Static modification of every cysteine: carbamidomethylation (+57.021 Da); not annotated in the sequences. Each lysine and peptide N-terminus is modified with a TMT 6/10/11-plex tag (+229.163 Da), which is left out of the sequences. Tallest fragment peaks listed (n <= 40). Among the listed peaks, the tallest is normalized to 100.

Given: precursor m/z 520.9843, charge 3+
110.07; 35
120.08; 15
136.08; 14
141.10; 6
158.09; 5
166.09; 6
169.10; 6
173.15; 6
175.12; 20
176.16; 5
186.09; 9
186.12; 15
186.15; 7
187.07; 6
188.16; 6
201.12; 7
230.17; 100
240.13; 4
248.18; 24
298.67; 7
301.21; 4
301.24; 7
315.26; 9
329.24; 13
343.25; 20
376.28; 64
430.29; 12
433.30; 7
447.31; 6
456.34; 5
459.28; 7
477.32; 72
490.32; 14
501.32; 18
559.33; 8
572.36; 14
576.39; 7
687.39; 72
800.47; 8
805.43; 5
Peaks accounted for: 376.28 -> y1; 477.32 -> y2; 576.39 -> y3; 329.24 -> b1; 430.29 -> b2; 501.32 -> b3; 572.36 -> b4; 687.39 -> b5; 800.47 -> b6; 301.24 -> a1; 158.09 -> int. AN-CO; 186.09 -> int. AN; 187.07 -> int. AD; 201.12 -> int. VT; 230.17 -> cleaved tag
ID: VTAADLANVTK
Confidence in the match: confident
Mods: only the fixed ones | Elemental formula: C63[13C]8H123N15[15N]2O21 | Calculated monoisotopic mass: 1559.9289 Da | Share of listed intensity explained: 61% | Protein: Mitochondrial processing peptidase (EMIHUDRAFT_443369, R1F0W9) | Residues: 320-330 | Organism: Emiliania huxleyi | Observed mass: 1559.931 Da | Stretches of unproven order: A7-N8

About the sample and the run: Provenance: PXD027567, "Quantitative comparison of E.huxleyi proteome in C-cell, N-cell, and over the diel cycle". Sample from Emiliania huxleyi. The proteins had been digested by trypsin. Instrument: Q Exactive HF (fragmentation by HCD).